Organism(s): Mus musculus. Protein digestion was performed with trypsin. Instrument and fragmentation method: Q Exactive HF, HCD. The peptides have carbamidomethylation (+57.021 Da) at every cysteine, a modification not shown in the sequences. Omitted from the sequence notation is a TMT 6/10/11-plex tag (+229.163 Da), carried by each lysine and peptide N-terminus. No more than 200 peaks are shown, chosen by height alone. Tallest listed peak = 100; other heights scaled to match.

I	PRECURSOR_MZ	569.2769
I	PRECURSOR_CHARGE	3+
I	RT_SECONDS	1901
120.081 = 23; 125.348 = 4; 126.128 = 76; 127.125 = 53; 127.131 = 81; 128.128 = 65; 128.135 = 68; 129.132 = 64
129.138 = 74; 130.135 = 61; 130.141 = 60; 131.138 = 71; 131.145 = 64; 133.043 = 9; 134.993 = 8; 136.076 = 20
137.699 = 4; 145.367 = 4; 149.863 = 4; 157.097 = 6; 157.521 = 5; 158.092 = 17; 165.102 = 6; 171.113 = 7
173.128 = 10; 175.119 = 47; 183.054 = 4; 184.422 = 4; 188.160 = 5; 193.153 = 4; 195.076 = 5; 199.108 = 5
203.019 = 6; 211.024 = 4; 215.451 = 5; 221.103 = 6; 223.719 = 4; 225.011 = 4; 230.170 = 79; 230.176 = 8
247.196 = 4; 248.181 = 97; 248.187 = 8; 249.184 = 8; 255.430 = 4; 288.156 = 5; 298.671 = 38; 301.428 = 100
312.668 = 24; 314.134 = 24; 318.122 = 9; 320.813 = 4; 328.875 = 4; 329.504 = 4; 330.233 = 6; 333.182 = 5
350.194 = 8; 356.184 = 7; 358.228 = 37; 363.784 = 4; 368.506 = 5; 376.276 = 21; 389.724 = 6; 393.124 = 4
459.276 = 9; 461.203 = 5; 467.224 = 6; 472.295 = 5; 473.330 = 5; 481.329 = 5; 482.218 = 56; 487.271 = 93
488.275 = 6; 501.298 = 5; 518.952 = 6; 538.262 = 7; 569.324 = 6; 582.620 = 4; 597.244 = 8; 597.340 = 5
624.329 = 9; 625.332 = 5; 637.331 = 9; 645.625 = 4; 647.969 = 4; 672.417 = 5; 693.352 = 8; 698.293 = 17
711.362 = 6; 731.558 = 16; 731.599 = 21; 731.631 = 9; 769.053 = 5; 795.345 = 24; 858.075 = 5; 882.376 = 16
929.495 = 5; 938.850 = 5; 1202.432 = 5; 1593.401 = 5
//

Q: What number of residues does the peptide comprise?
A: It has 12 residues.

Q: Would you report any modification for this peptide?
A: None to report.

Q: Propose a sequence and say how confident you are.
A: QEHSISPTDFCR (0.99)

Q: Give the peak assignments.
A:
120.08	immonium F
126.13	reporter ion
127.13	reporter ion
127.13	reporter ion
128.13	reporter ion
128.14	reporter ion
129.13	reporter ion
129.14	reporter ion
130.14	reporter ion
130.14	reporter ion
131.14	reporter ion
131.15	reporter ion
133.04	immonium C(cam)
158.09	y1-NH3
175.12	y1
230.17	cleaved tag
288.16	int(SIS)
312.67	b3^2
314.13	int(PTD)
318.12	y2-NH3
330.23	a1
356.18	b4^2
358.23	b1
459.28	a2
461.20	int(PTDF)
467.22	int(EHSI)
482.22	y3
487.27	b2
488.28	b2 13C
597.24	y4
624.33	b3
625.33	b3 13C
693.35	b4-H2O
698.29	y5
711.36	b4
795.35	y6
882.38	y7

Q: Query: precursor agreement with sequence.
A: The calculated m/z equals 569.2770; accordingly, the error equals -0.2 ppm.